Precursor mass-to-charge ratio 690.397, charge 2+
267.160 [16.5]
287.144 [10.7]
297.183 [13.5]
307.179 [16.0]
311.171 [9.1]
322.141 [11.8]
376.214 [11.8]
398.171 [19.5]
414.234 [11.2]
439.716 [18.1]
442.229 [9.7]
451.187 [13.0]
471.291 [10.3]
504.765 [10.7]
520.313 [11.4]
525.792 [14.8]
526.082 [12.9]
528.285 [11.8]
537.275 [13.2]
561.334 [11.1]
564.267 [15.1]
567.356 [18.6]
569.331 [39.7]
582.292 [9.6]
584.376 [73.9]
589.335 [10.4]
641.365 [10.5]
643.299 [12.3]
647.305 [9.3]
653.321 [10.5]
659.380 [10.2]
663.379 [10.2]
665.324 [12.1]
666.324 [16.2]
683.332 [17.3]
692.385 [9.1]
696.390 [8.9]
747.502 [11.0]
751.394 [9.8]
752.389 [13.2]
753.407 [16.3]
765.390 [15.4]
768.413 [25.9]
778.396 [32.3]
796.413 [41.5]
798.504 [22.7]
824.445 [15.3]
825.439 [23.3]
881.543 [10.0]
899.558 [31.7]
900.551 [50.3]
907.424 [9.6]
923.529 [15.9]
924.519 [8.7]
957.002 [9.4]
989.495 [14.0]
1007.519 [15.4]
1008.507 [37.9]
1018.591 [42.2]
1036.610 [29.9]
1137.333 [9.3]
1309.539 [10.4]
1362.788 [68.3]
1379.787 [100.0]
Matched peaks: 584.38 = y(5), 798.50 = y(7), 899.56 = y(8), 1036.61 = y(9), 569.33 = y(10)²⁺, 582.29 = b(5), 683.33 = b(6), 796.41 = b(7), 1007.52 = b(9), 567.36 = y(5)-NH3, 881.54 = y(8)-H2O, 1018.59 = y(9)-H2O, 564.27 = b(5)-H2O, 665.32 = b(6)-H2O, 778.40 = b(7)-H2O, 989.50 = b(9)-H2O, 1379.79 = parent
Potential peptides: {"LETHTTLPNILK": "almost certain, 99%"}
Modifications: none
Calculated mass: 1378.7820 Da
Matched intensity: 42%
Bonds covered: 7 of 11
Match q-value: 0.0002
Taxon: Mus musculus
Measured neutral mass: 1378.779 Da

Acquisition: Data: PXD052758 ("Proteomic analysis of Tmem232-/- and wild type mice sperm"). The sample originates from Mus musculus. Proteins were digested with trypsin. Spectrometer: timsTOF Pro. Fragment m/z values are singly charged equivalents where a charge could be assigned, and as recorded otherwise.